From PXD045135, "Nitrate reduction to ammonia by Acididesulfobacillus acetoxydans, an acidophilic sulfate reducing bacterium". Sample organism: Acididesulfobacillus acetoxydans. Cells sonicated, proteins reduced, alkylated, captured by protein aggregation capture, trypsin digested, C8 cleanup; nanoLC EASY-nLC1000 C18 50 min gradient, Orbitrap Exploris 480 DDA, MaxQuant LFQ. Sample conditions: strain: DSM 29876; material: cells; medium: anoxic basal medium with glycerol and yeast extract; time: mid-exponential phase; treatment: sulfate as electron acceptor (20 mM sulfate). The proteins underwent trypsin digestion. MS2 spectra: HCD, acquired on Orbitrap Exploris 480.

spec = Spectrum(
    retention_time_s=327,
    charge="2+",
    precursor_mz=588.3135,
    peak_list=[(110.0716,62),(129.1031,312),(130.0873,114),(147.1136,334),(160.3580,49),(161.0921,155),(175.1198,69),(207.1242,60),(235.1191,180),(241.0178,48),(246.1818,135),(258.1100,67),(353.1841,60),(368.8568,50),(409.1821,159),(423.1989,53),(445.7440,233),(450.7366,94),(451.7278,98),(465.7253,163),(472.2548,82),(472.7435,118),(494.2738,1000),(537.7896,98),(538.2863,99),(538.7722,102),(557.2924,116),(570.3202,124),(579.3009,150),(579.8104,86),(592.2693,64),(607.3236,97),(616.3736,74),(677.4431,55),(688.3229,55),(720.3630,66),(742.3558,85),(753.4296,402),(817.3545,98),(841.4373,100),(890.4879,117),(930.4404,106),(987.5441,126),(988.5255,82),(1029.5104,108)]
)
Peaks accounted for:
y(1)	147.1136
y(2)	246.1818
y(5)	616.3736
y(6)	753.4296
y(7)	890.4879
y(7) 2+	445.7440
y(8)	987.5441
y(8) 2+	494.2738
y(9) 2+	537.7896
b(4)	423.1989
b(6)	688.3229
b(7)	817.3545
b(7) 2+	409.1821
b(8)	930.4404
b(8) 2+	465.7253
b(9)	1029.5104
y(1)-H2O	129.1031
y(1)-NH3	130.0873
a(2)	161.0921
p-H2O 2+	579.3009
int(PH-CO)	207.1242
int(PH)	235.1191
int(QE)	258.1100
Imm-H	110.0716
y(9) 2+ 13C	538.2863
Peptide: TSPHHQELVK, probability 99%
Mass error: +2.5 ppm
Bond coverage: 9 of 9
Protein match: Succinate--CoA ligase [ADP-forming] subunit beta (sucC, A0A8S0WFY4)